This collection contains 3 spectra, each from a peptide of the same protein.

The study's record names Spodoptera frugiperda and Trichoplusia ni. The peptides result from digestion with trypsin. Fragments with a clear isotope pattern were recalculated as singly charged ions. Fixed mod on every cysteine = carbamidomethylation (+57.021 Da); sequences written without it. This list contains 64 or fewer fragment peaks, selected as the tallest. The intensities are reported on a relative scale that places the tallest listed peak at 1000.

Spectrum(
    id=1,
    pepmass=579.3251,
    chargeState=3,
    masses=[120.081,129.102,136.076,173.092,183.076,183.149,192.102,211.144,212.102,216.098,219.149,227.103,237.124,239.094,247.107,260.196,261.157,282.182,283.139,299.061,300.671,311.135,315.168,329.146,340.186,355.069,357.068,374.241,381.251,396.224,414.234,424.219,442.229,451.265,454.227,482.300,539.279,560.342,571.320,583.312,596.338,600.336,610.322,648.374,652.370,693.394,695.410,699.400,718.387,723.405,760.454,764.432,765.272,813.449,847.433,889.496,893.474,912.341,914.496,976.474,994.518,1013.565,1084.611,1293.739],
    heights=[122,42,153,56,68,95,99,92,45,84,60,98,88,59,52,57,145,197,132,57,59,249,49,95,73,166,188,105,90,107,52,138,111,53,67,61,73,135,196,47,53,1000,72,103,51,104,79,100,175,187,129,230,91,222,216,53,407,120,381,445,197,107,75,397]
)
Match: EAGAIPLAVTNVPEINK
Confidence in the match: very strong
Fragment ions:
600.336 → y5
914.496 → y8
311.135 → b4-H2O
813.449 → y7
282.182 → internal-AIP
723.405 → b8
261.157 → y2
424.219 → b5-H2O
442.229 → b5
1013.565 → y9
374.241 → y3
699.400 → y6
329.146 → b4
381.251 → internal-PLAV
695.410 → y13-H2O++
1084.611 → y10
340.186 → internal-PEI
539.279 → b6
183.076 → b2-H2O
454.227 → internal-PEIN
482.300 → internal-PLAVT
300.671 → y5++
173.092 → a2
596.338 → internal-PLAVTN
414.234 → a5
652.370 → b7
315.168 → internal-VTN
583.312 → y5-NH3
129.102 → y1-H2O

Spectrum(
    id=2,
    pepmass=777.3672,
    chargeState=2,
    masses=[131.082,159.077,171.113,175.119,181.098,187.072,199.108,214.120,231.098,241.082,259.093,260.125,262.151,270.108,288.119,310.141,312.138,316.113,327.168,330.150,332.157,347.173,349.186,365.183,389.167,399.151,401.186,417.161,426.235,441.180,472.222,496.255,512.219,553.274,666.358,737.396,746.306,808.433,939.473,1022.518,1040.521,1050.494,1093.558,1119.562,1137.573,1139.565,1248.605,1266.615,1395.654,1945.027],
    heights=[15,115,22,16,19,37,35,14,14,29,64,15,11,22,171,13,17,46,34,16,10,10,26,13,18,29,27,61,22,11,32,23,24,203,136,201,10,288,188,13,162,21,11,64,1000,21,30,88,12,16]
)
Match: TGEEPTMAAIGFSSR
Confidence in the match: very strong
Fragment ions:
1137.573 → y11
808.433 → y8
553.274 → y5
737.396 → y7
939.473 → y9
288.119 → b3
1040.521 → y10
666.358 → y6
159.077 → b2
1266.615 → y12
259.093 → internal-EE
1119.562 → y11-H2O
417.161 → b4
316.113 → internal-GEE
187.072 → internal-GE
199.108 → internal-PT
472.222 → internal-PTMAA
1248.605 → y12-H2O
399.151 → b4-H2O
241.082 → internal-EE-H2O
401.186 → internal-PTMA
349.186 → y3
496.255 → y4
270.108 → b3-H2O
171.113 → internal-IG
181.098 → internal-PT-H2O
389.167 → a4
312.138 → internal-PTM-H2O
175.119 → y1
330.150 → internal-PTM
131.082 → a2
260.125 → a3
231.098 → internal-EE-CO
1022.518 → y10-H2O
1395.654 → y13
262.151 → y2
332.157 → y3-NH3
746.306 → b7

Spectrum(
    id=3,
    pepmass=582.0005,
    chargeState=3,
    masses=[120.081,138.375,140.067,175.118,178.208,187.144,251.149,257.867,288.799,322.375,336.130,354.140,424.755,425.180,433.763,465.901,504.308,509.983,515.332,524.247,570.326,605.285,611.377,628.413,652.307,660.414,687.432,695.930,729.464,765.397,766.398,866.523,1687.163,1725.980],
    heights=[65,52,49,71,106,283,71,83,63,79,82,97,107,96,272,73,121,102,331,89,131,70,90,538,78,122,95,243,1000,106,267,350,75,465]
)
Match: ESHAVAGLLHTLGVLAR
Confidence in the match: very strong
Fragment ions:
729.464 → y7
628.413 → y6
866.523 → y8
515.332 → y5
433.763 → y8++
695.930 → y14++
660.414 → y13++
424.755 → y8-H2O++
765.397 → b8
354.140 → b3
425.180 → b4
524.247 → b5
336.130 → b3-H2O
652.307 → b7
251.149 → internal-LH
175.118 → y1

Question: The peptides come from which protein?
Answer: Fatty-acid amide hydrolase 2 isoform X1 (LOC113503701, A0A7E5WLE5, Trichoplusia ni).

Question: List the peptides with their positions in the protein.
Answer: ESHAVAGLLHTLGVLAR (152-168), EAGAIPLAVTNVPEINK (185-201), TGEEPTMAAIGFSSR (279-293).

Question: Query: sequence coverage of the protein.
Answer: That is 49 of 546 residues, so 9%.